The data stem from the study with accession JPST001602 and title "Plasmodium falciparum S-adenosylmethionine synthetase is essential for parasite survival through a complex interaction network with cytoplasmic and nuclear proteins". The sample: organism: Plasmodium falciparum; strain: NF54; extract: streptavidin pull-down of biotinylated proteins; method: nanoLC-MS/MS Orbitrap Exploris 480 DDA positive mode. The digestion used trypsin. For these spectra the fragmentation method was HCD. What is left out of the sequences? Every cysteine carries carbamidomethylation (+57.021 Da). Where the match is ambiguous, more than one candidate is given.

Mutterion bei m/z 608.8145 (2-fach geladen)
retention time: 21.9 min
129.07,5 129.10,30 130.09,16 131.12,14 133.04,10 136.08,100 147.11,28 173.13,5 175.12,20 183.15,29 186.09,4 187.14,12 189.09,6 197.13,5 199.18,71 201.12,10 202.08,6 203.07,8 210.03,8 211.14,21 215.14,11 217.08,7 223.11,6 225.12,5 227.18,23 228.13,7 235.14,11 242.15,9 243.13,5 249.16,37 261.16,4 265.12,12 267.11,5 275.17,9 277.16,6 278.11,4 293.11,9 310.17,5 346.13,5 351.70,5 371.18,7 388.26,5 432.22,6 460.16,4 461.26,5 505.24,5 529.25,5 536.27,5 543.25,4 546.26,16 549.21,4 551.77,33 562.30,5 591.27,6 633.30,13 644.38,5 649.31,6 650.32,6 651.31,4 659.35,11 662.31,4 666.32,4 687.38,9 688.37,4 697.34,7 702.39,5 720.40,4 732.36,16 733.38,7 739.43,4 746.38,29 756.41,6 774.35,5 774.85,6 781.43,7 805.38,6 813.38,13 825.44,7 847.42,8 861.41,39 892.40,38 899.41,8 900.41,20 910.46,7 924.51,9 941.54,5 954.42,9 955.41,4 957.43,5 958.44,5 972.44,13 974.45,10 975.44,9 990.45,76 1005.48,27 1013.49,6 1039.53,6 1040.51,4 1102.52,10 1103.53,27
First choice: LLEDSLNQER
Confidence: secure
Mass error: +4.0 ppm
Bonds covered: 8 of 9
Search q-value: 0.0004
Stretches of unproven order: Q8-E9
Peak labels: {"y8": 990.45, "a2": 199.18, "y7": 861.41, "y6": 746.38, "y9": 1103.53, "b2": 227.18, "y1": 175.12, "y4": 546.26, "y8-H2O": 972.44, "y5": 659.35, "y3": 432.22}